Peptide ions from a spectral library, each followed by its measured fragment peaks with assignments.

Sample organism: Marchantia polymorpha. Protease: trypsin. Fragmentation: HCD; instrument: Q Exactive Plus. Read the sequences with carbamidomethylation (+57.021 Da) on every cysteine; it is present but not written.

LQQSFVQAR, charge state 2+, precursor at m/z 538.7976
101.071 32 immonium Q
102.055 6
110.071 11
120.081 8 immonium F
129.066 4
129.102 13
131.118 39
136.076 7
141.102 6
143.117 5
147.112 5
159.076 4
167.055 9
169.096 4
169.134 9
171.112 11
175.118 30 y1
186.087 10
187.071 5
188.139 4
197.128 7
208.096 6
225.123 18 b2-NH3
240.096 5
242.149 41 b2
244.165 5
246.155 9 y2
271.177 4
299.061 17
299.170 21 internal VQA
301.059 17
304.160 8
329.191 6
353.180 4 b3-NH3
374.213 18 y3
409.219 12 y7-H2O++
417.035 10
417.249 9
444.223 19
454.237 9
464.732 6
473.239 12
473.284 13 y4
497.266 4
505.104 4
506.272 14
545.305 8
620.352 16 y5
629.332 4
646.350 39
707.381 51 y6
710.342 5
711.348 8
759.386 5
777.390 40
817.430 9 y7-H2O
818.413 10 y7-NH3
835.439 100 y7
905.440 8
907.456 9
945.441 9
946.468 19 y8-NH3
947.460 5
962.469 43
Posterior probability: 99%

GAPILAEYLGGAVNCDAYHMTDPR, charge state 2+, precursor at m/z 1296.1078
118.422 1
136.075 2 immonium Y
140.928 2
141.168 1
144.067 2
171.111 2 internal LG
175.119 6 y1
183.149 5 internal PI-CO
204.087 2
211.077 2
211.144 3 internal PI
226.117 6 b3
228.134 2 internal LGG
254.159 2 y2-H2O
255.144 2 y2-NH3
266.364 2
272.171 100 y2
311.207 3 a4
324.228 2 internal PIL
339.202 4 b4
395.264 3 internal APIL
414.283 1
424.290 2 a5
452.285 6 b5
474.600 2
488.244 2 y4
495.330 1 a6
523.321 6 b6
524.306 2 internal PILAE
544.317 2
619.285 2 y5
652.364 4 b7
756.344 4 y6
800.460 2
815.423 5 b8
919.410 3 y7
928.516 3 b9
929.508 3
990.437 2 y8
1071.439 2
1220.085 2
1232.546 2
1233.060 4
1269.597 2
1287.603 2
1288.086 4
1379.528 2 y11
1380.529 4 y11 isotope
1392.511 4
1478.591 3 y12
1479.587 4 y12 isotope
1506.608 2
1549.655 3 y13
1574.691 2
1607.651 4
1663.672 5 y15
1664.683 12
1777.734 3
1798.664 2
1869.733 3
1940.823 3
2140.869 3
2321.002 8
2321.977 5
Posterior probability: 99%

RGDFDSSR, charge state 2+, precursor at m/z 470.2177
110.071 10
112.087 16 immonium R-NH3
113.071 3
115.086 7
116.071 7
120.081 4 immonium F
129.102 23
130.061 4
130.086 4
136.076 4
140.082 3
147.112 6
155.081 3
157.108 13 y1-H2O
158.092 21 y1-NH3
175.119 46 y1
185.165 5
227.114 4
232.140 4
234.144 3
245.124 13 y2-NH3
257.171 3
262.149 4 y2
270.109 4
312.130 6 b3-NH3
329.156 36 b3
331.172 5 y3-H2O
332.156 4 y3-NH3
349.182 100 y3
363.179 3
363.682 5
431.690 3
438.203 5
440.694 15
442.276 4
449.207 4
452.700 6
453.250 3
455.215 7
461.210 28 p-H2O++
461.704 91 p-NH3++
464.208 3 y4
476.224 5 b4
493.245 3
502.242 3
519.267 6
574.224 17 b5-NH3
591.252 88 b5
611.277 34 y5
660.270 6 b6-H2O
661.262 4 b6-NH3
663.291 3
678.282 15 b6
698.317 3
710.343 3
720.292 3
726.308 6 y6
737.326 8
747.306 6 b7-H2O
748.296 3
765.314 16 b7
783.325 33 y7
793.310 3
880.379 16
Posterior probability: 99%

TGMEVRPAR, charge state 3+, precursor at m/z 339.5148
100.076 2
102.055 3 immonium E
104.053 8 immonium M
110.071 10
112.087 4 immonium R-NH3
113.071 13
115.050 2
116.071 2
120.081 6
128.057 3
129.102 17
130.086 10
131.081 8 a2
136.076 2
141.065 2 b2-H2O
141.102 3
143.117 3
147.112 11
158.092 2 y1-NH3
159.076 8 b2
161.074 8 internal GM-CO
169.133 3
173.128 3
175.119 16 y1
189.068 6 internal GM
201.123 4
204.135 5
211.107 2
218.149 7
235.107 6
239.149 2
241.646 2 y4-NH3++
254.629 5
261.090 2 internal ME
268.626 4
278.164 2
282.186 3
291.179 2 y5-NH3++
299.692 33 y5++
303.137 2
303.208 3
304.174 3
312.141 3
312.501 4
318.111 3 internal GME
318.507 5
343.207 10 y3
355.207 4 y6-H2O++
364.213 14 y6++
375.184 2
379.195 4
403.288 2
416.296 4
418.264 4
429.733 37 y7++
435.681 3
440.728 3
458.244 100 y8++
482.281 4 y4-NH3
573.280 2
581.352 5 y5-NH3
667.390 2
710.392 7 y6-NH3
741.364 2
Posterior probability: 99%